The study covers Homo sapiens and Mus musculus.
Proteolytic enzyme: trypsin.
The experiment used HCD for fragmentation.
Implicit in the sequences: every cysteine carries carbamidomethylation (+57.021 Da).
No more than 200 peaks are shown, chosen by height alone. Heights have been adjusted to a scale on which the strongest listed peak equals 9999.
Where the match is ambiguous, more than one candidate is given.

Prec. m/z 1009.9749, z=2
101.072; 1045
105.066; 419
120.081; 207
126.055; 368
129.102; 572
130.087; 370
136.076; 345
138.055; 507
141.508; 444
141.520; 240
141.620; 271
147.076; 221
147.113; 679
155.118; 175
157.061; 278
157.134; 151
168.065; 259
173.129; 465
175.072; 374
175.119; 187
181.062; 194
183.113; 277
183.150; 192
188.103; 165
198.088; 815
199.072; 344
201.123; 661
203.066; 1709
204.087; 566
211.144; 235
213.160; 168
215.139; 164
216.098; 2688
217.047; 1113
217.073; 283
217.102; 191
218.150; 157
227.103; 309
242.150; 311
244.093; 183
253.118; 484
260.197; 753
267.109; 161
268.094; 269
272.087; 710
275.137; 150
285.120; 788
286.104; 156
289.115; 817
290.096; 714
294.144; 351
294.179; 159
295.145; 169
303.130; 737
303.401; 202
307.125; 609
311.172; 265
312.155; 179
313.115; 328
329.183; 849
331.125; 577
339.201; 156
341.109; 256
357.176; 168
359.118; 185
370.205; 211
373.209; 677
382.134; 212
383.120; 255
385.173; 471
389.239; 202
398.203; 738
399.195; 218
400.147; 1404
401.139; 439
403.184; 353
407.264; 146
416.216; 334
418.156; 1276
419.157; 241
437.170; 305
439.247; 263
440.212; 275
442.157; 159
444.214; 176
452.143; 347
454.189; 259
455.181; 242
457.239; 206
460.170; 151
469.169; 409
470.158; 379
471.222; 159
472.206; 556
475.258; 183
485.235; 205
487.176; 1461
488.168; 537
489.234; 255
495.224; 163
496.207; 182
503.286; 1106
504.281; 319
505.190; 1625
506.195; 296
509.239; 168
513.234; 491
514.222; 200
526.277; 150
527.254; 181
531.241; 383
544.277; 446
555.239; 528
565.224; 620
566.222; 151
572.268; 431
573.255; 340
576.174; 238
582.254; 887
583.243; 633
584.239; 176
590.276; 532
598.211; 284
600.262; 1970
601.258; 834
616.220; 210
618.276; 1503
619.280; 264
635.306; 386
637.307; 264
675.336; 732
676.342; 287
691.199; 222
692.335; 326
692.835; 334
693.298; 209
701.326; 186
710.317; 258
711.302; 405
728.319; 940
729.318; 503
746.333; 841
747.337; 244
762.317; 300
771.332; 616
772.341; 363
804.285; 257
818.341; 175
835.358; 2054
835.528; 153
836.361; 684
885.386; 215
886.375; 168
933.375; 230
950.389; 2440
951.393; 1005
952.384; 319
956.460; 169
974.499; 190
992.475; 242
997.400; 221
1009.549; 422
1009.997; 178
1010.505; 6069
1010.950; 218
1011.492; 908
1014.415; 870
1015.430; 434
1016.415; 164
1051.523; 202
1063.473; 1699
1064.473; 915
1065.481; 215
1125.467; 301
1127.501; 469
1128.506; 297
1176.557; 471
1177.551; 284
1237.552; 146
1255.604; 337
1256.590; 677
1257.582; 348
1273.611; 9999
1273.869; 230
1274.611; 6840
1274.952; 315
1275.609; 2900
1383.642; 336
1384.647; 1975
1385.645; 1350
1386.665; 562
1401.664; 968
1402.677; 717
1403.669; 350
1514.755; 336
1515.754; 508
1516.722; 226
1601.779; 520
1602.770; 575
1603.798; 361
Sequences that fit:
1. SDSQSLQPLLDCGDNEIK	0.99
Theoretical neutral mass: 2017.9262 Da
Backbone bonds with an ion: 15 of 17
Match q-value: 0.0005
Taxon: Mus musculus
Neutral mass: 2017.935 Da
Termini: one end was not made by the enzyme
Residues whose order the peaks leave open: S1-D2, G13-D14
Matched peaks: imm. Q = 101.072, y1-H2O = 129.102, y1-NH3 = 130.087, y1 = 147.113, int. SL-CO = 173.129, a2 = 175.072, int. SL-H2O = 183.113, int. PL-CO = 183.150, int. SQ-CO = 188.103, int. SQ-H2O = 198.088, int. SL = 201.123, b2 = 203.066, int. PL = 211.144, int. SQ = 216.098, int. SQ 13C = 217.102, int. LQ = 242.150, int. NE = 244.093, y2 = 260.197, b3-H2O = 272.087, int. SQS-H2O = 285.120, b3 = 290.096, int. SQS = 303.130, int. QSL-H2O = 311.172, int. DSQ-H2O = 313.115, int. QSL = 329.183, int. DSQ = 331.125, int. LQP = 339.201, int. DNE-H2O = 341.109, int. NEI = 357.176, int. DNE = 359.118, y3 = 389.239, b4-H2O = 400.147, int. SQSL = 416.216, b4 = 418.156, b4 13C = 419.157, int. QSLQ = 457.239, int. DNEI = 472.206, b5-H2O = 487.176, b5-NH3 = 488.168, y4 = 503.286, b5 = 505.190, b5 13C = 506.195, a6 = 590.276, b6-H2O = 600.262, b6 = 618.276, b6 13C = 619.280, y11 2+ = 637.307, y6 = 675.336, y6 13C = 676.342, y12-H2O 2+ = 692.335, y12-H2O 2+ 13C = 692.835, b7-H2O = 728.319, b7-H2O 13C = 729.318, b7 = 746.333, b7 13C = 747.337, y7-NH3 = 818.341, y7 = 835.358, y7 13C = 836.361, y8 = 950.389, y8 13C = 951.393, b9 = 956.460, y9 = 1063.473, y9 13C = 1064.473, y9 13C2 = 1065.481, y10 = 1176.557, y10 13C = 1177.551, y11-H2O = 1255.604, y11-NH3 = 1256.590, y11-NH3 13C = 1257.582, y11 = 1273.611, y11 13C = 1274.611, y11 13C2 = 1275.609, y12-NH3 = 1384.647, y12-NH3 13C = 1385.645, y12 = 1401.664, y12 13C = 1402.677, y12 13C2 = 1403.669, y13 = 1514.755, y13 13C = 1515.754, y14 = 1601.779, y14 13C = 1602.770